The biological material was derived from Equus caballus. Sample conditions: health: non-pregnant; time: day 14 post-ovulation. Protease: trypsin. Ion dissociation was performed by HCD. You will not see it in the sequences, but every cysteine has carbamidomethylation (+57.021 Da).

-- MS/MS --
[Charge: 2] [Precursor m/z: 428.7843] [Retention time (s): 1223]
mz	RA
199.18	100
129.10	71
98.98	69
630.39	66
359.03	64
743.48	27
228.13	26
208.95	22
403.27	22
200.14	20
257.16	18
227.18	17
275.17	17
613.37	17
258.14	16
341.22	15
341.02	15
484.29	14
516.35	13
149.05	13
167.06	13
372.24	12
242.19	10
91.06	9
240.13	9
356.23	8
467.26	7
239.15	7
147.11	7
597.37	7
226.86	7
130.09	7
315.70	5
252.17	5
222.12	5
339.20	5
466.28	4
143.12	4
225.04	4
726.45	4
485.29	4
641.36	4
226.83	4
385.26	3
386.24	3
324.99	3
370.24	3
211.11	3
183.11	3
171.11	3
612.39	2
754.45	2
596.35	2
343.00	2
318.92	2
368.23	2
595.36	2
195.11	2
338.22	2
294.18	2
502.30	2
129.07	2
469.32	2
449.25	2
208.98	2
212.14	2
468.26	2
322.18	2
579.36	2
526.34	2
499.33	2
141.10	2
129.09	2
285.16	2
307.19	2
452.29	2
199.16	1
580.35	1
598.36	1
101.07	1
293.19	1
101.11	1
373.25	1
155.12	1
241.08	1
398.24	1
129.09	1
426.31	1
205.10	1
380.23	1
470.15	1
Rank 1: IINLKQK (very high, 99%)
Molecular formula: C39H73N11O10 | Monoisotopic mass: 855.5542 Da | Error: -0.2 ppm | Cleavages seen: 6 of 6 | Measured neutral mass: 855.554 Da | Order not fixed by the main ion series: none
Ions assigned: 199.18 is a2 | 129.10 is y1-H2O | 630.39 is y5 | 743.48 is y6 | 403.27 is y3 | 257.16 is y2-H2O | 227.18 is b2 | 275.17 is y2 | 613.37 is y5-NH3 | 258.14 is y2-NH3 | 341.22 is b3 | 484.29 is internal NLKQ | 516.35 is y4 | 372.24 is y6++ | 356.23 is internal NLK | 147.11 is y1 | 130.09 is y1-NH3 | 315.70 is y5++ | 726.45 is y6-NH3 | 385.26 is y3-H2O | 386.24 is y3-NH3 | 370.24 is internal LKQ | 469.32 is internal INLK | 499.33 is y4-NH3 | 307.19 is y5-NH3++ | 101.07 is imm(Q) | 101.11 is imm(K)